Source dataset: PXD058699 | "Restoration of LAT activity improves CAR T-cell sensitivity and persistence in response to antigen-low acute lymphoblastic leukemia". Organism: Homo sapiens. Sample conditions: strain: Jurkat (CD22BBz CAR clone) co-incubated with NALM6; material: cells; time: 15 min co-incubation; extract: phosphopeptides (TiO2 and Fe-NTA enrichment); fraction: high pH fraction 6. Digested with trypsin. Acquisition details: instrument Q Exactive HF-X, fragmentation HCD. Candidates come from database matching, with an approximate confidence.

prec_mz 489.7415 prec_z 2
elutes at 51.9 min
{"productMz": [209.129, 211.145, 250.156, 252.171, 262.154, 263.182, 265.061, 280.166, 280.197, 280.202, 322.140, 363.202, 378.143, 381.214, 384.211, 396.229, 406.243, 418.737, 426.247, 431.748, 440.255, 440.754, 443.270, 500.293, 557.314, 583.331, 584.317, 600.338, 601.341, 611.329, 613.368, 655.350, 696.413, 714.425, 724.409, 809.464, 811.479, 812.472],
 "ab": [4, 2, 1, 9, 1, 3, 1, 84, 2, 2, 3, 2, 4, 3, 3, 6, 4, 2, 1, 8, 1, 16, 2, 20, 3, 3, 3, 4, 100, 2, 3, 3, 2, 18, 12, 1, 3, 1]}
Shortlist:
1. S[Phospho]PLTGYVR[Label:13C(6)] 0.99
Modifications: phosphorylation on S1 and a heavy SILAC label on R8; Monoisotopic mass: 977.4679 Da; Share of listed intensity explained: 79%; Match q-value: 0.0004; From protein: High mobility group protein 20A (HMG20A, Q9NP66); Organism: Homo sapiens; Residues the ladder does not order: Y6-R8
Labelled peaks: 211.145 int(PL), 263.182 y2-NH3+, 265.061 b2+, 280.166 b3-H3PO4+, 322.140 int(TGY), 378.143 b3+, 381.214 b4-H3PO4+, 406.243 y7++, 426.247 y3-NH3+, 440.754 parent-H3PO4++, 443.270 y3+, 500.293 y4+, 583.331 y5-H2O+, 584.317 y5-NH3+, 601.341 y5+, 696.413 y6-H2O+, 714.425 y6+, 811.479 y7+